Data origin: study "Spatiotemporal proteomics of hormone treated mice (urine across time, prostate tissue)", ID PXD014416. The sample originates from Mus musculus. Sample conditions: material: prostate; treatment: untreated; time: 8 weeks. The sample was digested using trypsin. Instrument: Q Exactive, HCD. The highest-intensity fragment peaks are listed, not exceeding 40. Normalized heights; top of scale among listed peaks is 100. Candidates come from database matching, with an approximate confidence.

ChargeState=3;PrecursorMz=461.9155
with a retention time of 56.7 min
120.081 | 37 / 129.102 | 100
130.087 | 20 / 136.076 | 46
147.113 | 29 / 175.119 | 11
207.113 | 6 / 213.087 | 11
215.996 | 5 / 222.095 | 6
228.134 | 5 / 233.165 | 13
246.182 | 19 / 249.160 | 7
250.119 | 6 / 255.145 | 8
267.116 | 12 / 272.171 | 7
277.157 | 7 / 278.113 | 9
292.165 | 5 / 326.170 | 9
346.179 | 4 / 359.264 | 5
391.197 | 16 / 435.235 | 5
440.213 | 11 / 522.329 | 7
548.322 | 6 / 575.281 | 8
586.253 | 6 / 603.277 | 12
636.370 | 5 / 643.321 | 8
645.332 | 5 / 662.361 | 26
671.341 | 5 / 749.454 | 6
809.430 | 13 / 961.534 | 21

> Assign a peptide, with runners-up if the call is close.
MYKPDLNYIVK, 0.99

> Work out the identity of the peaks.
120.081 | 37 none / 129.102 | 100 y1-H2O
130.087 | 20 y1-NH3 / 136.076 | 46 Imm-Y
147.113 | 29 y1 / 175.119 | 11 none
207.113 | 6 none / 213.087 | 11 none
215.996 | 5 none / 222.095 | 6 none
228.134 | 5 none / 233.165 | 13 none
246.182 | 19 y2 / 249.160 | 7 none
250.119 | 6 none / 255.145 | 8 none
267.116 | 12 a2 / 272.171 | 7 none
277.157 | 7 none / 278.113 | 9 none
292.165 | 5 none / 326.170 | 9 internal PDL
346.179 | 4 none / 359.264 | 5 y3
391.197 | 16 internal LNY / 435.235 | 5 none
440.213 | 11 internal PDLN / 522.329 | 7 y4
548.322 | 6 none / 575.281 | 8 none
586.253 | 6 none / 603.277 | 12 internal PDLNY
636.370 | 5 y5 / 643.321 | 8 none
645.332 | 5 none / 662.361 | 26 none
671.341 | 5 none / 749.454 | 6 y6
809.430 | 13 none / 961.534 | 21 y8

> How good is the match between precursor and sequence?
The calculated m/z comes out at 461.9162, for an error of -1.5 ppm.

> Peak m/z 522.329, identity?
The ion y4 gives the peak at m/z 522.329; it corresponds to the last 4 residues (YIVK), charge 1+.